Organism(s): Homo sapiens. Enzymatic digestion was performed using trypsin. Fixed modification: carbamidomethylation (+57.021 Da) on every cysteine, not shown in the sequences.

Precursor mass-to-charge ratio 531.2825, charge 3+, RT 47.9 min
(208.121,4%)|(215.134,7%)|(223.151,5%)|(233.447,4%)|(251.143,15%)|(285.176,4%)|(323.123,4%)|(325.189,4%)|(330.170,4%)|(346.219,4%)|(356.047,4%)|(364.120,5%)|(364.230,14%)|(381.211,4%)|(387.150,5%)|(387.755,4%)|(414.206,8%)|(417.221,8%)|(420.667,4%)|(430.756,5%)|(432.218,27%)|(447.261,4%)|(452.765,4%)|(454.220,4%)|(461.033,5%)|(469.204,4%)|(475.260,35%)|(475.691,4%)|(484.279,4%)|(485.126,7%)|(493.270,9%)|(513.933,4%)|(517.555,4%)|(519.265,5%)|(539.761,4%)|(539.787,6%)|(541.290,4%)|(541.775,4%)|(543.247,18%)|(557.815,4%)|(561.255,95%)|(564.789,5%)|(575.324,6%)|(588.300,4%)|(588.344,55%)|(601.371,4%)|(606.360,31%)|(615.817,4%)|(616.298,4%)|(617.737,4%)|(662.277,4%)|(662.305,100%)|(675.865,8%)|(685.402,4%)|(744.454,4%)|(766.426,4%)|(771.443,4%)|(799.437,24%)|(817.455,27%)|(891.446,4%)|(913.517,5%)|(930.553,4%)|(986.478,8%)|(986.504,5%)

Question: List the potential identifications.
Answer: EILHLPNLTEEQR, confident, 99%

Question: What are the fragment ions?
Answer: 215.134 a2, 364.230 internal-ILH, 387.150 internal-EEQ, 414.206 y3-H2O, 432.218 y3, 475.260 b4-H2O, 493.270 b4, 541.290 y9-H2O²⁺, 541.775 y9-NH3²⁺, 543.247 y4-H2O, 561.255 y4, 588.344 b5-H2O, 606.360 b5, 662.305 y5, 685.402 b6-H2O, 799.437 b7-H2O, 817.455 b7, 913.517 b8-NH3, 930.553 b8, 986.478 y8